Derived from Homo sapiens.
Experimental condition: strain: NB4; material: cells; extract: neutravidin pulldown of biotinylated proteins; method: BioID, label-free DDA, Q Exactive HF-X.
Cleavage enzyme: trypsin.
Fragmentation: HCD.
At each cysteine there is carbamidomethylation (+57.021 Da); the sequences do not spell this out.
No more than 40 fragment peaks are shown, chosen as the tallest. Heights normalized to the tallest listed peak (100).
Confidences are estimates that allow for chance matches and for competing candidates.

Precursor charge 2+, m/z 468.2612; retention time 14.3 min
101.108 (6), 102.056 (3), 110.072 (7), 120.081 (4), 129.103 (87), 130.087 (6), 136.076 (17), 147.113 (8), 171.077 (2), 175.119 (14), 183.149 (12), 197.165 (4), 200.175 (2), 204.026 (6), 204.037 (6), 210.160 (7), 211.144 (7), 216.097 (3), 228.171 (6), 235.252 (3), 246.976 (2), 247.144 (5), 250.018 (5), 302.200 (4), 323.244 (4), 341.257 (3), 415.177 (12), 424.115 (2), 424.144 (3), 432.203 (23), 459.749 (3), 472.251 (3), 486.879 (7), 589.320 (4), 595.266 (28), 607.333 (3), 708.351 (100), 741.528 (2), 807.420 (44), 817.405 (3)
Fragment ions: 175.119 -> y(1) +R | 432.203 -> y(3) +PC | 595.266 -> y(4) +Y | 708.351 -> y(5) +L | 807.420 -> y(6) +V | 228.171 -> b(2) +KV | 341.257 -> b(3) +L | 415.177 -> y(3)-NH3 | 210.160 -> b(2)-H2O | 211.144 -> b(2)-NH3 | 323.244 -> b(3)-H2O | 101.108 -> a(1) | 200.175 -> a(2) | 459.749 -> precursor-NH3(2+) | 136.076 -> imm Y
Ranked matches:
- KVLYPCR [0.99]
Explained intensity: 58%
Bond coverage: 5 of 6
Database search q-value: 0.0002
Protein: Ras-responsive element-binding protein 1 (RREB1, Q92766)
Species: Homo sapiens
Neutral mass: 934.508 Da